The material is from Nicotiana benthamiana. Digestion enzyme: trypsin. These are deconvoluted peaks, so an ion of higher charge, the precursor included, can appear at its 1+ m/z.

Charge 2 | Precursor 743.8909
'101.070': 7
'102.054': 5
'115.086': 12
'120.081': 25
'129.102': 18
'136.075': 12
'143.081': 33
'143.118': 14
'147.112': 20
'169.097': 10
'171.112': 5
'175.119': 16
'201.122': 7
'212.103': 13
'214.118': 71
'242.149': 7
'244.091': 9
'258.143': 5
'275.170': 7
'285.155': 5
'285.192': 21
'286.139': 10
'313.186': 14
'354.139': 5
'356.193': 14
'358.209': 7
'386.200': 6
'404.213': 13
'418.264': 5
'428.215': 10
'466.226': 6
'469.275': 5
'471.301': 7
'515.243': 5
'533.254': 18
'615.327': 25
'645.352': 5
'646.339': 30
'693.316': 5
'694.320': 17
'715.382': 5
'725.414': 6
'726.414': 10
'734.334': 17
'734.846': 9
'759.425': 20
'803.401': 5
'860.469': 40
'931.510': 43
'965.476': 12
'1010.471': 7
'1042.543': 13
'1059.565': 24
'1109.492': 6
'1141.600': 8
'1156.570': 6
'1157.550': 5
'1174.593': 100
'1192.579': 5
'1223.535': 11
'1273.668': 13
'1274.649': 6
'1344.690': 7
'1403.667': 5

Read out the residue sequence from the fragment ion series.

The precursor at m/z 743.8909, charge 2+, has a neutral mass of 1485.767 Da.

In the y series, reading runs from the C-terminus and begins at water plus a proton (19.018):
y1 147.112: +128.094 = K
y2 275.170: +128.058 = Q
y3 404.213: +129.043 = E
y4 533.254: +129.041 = E
y5 646.339: +113.085 = L/I
y6 759.425: +113.086 = L/I
y7 860.469: +101.044 = T
y8 931.510: +71.041 = A
y9 1059.565: +128.055 = Q
y10 1174.593: +115.028 = D
y11 1273.668: +99.075 = V
y12 1344.690: +71.022 = A
The whole peptide (MH+) lies 142.08 above the last y ion, matching possibly A + A

b ladder (N-terminus first), start = proton (1.007):
b2 143.081: +142.074 = possibly A + A
b3 214.118: +71.037 = A
b4 313.186: +99.068 = V
b5 428.215: +115.029 = D

That gives <142.074>AVDQATLLEEQK; these steps do not settle the rest. L is written for L/I.

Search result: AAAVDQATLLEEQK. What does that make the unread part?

AA weighs 142.074, for the gap of 142.074.
Peptide mass: 1485.767 Da (calculated).

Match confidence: 99%
Peaks accounted for:
1174.593 y_10
214.118 b_3
931.510 y_8
860.469 y_7
143.081 b_2
646.339 y_5
1059.565 y_9
285.192 a_4
759.425 y_6
147.112 y_1
533.254 y_4
129.102 y_1-H2O
143.118 int AV-CO
313.186 b_4
404.213 y_3
1042.543 y_9-NH3
1273.668 y_11
115.086 a_2
428.215 b_5
286.139 int AVD
244.091 int DQ
275.170 y_2
1344.690 y_12
242.149 int AAV
101.070 Imm-Q
1156.570 y_10-H2O
386.200 y_3-H2O
102.054 Imm-E
515.243 y_4-H2O
171.112 int AV
1157.550 y_10-NH3
258.143 y_2-NH3